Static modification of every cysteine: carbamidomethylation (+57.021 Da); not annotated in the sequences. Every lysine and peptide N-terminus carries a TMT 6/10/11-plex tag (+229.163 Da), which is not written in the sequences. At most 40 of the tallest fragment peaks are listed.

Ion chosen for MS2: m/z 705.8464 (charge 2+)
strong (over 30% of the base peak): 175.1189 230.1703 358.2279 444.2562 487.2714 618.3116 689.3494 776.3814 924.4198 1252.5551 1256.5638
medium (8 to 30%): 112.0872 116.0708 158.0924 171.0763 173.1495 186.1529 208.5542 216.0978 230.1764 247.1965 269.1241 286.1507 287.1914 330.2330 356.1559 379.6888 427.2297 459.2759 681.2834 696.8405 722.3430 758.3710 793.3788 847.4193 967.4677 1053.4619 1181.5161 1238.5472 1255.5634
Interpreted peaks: y1 +R (175.1189) | y7 (722.3430) | y8 +A (793.3788) | y9 +M (924.4198) | y10 +E (1053.4619) | b1 +Q (358.2279) | b2 +E (487.2714) | b3 +M (618.3116) | b4 +A (689.3494) | b5 +S (776.3814) | b6 +A (847.4193) | y1-NH3 (158.0924) | y2-NH3 (286.1507) | b5-H2O (758.3710) | a1 (330.2330) | a2 (459.2759) | precursor-H2O++ (696.8405) | int SQ (216.0978) | imm(R-NH3) (112.0872) | tag ion (230.1703)
Rank 1: QEMASASSSQR, almost certain, 99%
Modified residues: only the fixed ones
Theoretical neutral mass: 1409.6772 Da
Error: +0.8 ppm
Matched intensity: 57%
Cleavages seen: 7 of 10
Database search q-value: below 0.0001
Observed mass: 1409.678 Da
Order not shown by the fragments: S7-Q10

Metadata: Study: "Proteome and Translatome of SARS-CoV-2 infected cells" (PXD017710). The sample was sourced from Homo sapiens. Sample details: run type: fraction series; material: cells; fraction: 2. The proteins underwent trypsin digestion. Acquisition details: instrument Q Exactive HF, fragmentation HCD.